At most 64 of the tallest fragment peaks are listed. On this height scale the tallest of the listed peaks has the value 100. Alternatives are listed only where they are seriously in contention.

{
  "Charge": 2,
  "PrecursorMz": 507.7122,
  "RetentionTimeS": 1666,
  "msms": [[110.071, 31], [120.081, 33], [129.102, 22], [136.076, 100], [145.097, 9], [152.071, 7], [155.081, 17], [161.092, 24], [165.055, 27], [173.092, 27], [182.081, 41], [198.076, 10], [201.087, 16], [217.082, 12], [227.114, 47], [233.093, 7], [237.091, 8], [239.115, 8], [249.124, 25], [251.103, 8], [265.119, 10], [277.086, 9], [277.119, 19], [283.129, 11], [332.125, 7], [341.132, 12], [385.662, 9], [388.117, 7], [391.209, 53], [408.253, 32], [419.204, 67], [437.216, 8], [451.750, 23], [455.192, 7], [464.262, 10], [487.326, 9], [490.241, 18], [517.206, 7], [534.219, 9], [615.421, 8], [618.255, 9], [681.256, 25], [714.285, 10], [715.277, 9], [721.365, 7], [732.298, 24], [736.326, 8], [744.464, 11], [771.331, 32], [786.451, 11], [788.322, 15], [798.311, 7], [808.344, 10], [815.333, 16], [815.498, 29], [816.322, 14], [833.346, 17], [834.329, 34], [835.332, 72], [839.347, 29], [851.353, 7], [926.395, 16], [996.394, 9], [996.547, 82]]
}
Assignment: YDTHTNTY (confidence 0.99)
PTMs: none
Molecular formula: C44H59N11O17
Monoisotopic mass: 1013.4090 Da
Error: +0.8 ppm
Share of listed intensity explained: 28%
Backbone bonds with an ion: 6 of 7
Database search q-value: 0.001
Organism: Homo sapiens
Measured neutral mass: 1013.410 Da
Order not shown by the fragments: T3-H4
Explained peaks:
110.071: imm(H)
136.076: imm(Y)
182.081: y1
251.103: a2
265.119: y2-H2O
283.129: y2
455.192: int(DTHT)
517.206: b4
618.255: b5
714.285: b6-H2O
715.277: b6-NH3
732.298: b6
736.326: y6
815.333: b7-H2O
816.322: b7-NH3
833.346: b7
834.329: y7-NH3
851.353: y7
Likely co-fragmented peptide: AEAEKKVQL (2+), giving b2 201.087, y4 487.326, y5 615.421, y6 744.464, y7 815.498

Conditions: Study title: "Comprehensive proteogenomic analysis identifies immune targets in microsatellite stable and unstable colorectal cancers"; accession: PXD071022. In terms of species, the sample is from Homo sapiens. Was there a digestion step? No, the peptides were measured without protease treatment. Instrument for these spectra: Orbitrap Ascend.